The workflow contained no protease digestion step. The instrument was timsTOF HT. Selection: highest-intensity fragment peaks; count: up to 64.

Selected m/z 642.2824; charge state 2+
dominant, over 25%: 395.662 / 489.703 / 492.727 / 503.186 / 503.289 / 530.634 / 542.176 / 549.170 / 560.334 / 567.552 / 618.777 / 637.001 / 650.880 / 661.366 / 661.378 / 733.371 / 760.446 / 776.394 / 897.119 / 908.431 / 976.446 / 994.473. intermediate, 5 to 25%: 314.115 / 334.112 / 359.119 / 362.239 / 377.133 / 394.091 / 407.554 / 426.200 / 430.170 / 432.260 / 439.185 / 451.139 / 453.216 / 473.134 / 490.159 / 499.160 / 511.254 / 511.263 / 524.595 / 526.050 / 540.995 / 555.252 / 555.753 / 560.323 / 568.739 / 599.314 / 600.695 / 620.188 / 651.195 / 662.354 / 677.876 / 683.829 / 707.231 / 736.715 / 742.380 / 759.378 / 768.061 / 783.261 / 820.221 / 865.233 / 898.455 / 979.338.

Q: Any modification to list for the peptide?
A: No, there is none to report.

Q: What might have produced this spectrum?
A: SSDSMDTGAGSIR
Conf.: 0.99

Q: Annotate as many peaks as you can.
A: 334.11 [DSM internal] | 359.12 [b4-18] | 377.13 [b4] | 432.26 [y4] | 490.16 [b5-18] | 555.25 [y11(2+)] | 555.75 [y11(2+) 13C] | 560.32 [y6] | 661.37 [y7] | 759.38 [y8-17] | 776.39 [y8] | 976.45 [y10-18] | 994.47 [y10]

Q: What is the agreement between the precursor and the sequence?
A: +3.3 ppm, based on a calculated m/z of 642.2802.

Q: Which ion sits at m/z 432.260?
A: The signal at m/z 432.260 is annotated y4: the last 4 residues (GSIR), charge 1+.